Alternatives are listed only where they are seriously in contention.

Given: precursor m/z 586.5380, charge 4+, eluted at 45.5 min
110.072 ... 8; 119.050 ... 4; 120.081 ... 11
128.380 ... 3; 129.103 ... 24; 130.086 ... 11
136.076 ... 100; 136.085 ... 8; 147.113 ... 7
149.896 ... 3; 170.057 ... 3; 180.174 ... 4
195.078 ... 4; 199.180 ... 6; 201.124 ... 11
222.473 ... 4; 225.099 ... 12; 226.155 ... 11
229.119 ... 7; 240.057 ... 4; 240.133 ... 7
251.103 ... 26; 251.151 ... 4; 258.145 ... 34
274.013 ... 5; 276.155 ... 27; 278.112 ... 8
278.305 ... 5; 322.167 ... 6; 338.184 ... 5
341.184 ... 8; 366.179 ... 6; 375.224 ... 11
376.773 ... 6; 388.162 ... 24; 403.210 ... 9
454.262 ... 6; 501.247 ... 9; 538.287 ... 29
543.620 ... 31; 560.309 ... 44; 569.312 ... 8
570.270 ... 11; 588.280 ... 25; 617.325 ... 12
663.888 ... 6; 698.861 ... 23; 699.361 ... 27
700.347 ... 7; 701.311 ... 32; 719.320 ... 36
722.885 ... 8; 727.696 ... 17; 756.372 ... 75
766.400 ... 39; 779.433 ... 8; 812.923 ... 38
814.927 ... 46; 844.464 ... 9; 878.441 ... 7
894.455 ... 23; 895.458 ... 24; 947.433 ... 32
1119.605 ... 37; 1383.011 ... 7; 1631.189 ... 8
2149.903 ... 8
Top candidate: YSHISMLDYNPKDRALYAW, almost certain, 99%
Mods: none
Formula: C108H155N27O30S
Mass error: +3.2 ppm
Protein: Noelin (OLFM1, Q99784)
Species: Homo sapiens
Observed mass: 2342.123 Da
Annotation:
- Imm-H, 110.072
- Imm-Y, 136.076
- int. IS, 201.124
- int. SH, 225.099
- int. PK, 226.155
- int. LD, 229.119
- b2, 251.103
- int. HI, 251.151
- int. SHI, 338.184
- int. PKD, 341.184
- b3, 388.162
- b4, 501.247
- y9++, 560.309
- b5-H2O, 570.270
- b5, 588.280
- y10++, 617.325
- y11++, 698.861
- y11++ 13C, 699.361
- b6-H2O, 701.311
- b6, 719.320
- y12++, 756.372
- y6, 779.433
- y13++, 812.923
- y14++, 878.441
- y7, 894.455
- y7 13C, 895.458
- b8, 947.433
- y9, 1119.605

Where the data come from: Sample origin: Homo sapiens. The fragments were produced by HCD.